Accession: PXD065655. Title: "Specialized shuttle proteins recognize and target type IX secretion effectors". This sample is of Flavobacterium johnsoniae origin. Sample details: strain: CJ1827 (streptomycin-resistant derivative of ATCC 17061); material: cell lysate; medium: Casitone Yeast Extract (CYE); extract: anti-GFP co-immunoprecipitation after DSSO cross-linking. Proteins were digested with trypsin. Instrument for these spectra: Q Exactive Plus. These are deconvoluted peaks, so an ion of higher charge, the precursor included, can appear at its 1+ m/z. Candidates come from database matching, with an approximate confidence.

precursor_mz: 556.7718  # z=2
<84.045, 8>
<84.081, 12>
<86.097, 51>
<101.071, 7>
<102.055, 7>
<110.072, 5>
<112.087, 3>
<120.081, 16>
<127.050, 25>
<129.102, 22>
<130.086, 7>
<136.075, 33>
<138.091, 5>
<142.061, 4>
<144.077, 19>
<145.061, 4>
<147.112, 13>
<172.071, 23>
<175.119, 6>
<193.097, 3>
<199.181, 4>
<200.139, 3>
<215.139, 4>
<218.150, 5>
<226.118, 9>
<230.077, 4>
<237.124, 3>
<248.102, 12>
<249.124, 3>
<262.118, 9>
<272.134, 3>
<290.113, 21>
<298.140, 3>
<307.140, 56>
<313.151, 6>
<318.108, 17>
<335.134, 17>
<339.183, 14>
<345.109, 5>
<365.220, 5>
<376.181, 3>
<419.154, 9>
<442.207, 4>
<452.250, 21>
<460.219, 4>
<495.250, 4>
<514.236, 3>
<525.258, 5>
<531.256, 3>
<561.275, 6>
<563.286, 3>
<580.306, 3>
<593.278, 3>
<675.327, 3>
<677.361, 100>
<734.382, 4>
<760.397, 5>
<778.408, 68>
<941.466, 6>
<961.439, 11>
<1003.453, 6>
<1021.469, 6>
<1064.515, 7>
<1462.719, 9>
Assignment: (cam)-NYTPQSFAK
Confidence in the match: moderate
Observed mass: 1111.529 Da
Fragment annotation: 84.045 -> Imm-Q-NH3, 84.081 -> Imm-K-NH3, 101.071 -> Imm-Q, 120.081 -> Imm-F, 129.102 -> y1-H2O, 130.086 -> y1-NH3, 136.075 -> Imm-Y, 144.077 -> a1, 147.112 -> y1, 172.071 -> b1, 200.139 -> y2-H2O, 218.150 -> y2, 226.118 -> int PQ, 307.140 -> a2, 313.151 -> int PQS, 318.108 -> b2-NH3, 335.134 -> b2, 339.183 -> y6++, 365.220 -> y3, 419.154 -> b3-NH3, 452.250 -> y4, 460.219 -> int PQSF, 531.256 -> int PQSFA, 563.286 -> y5-NH3, 580.306 -> y5, 677.361 -> y6, 760.397 -> y7-H2O, 778.408 -> y7, 941.466 -> y8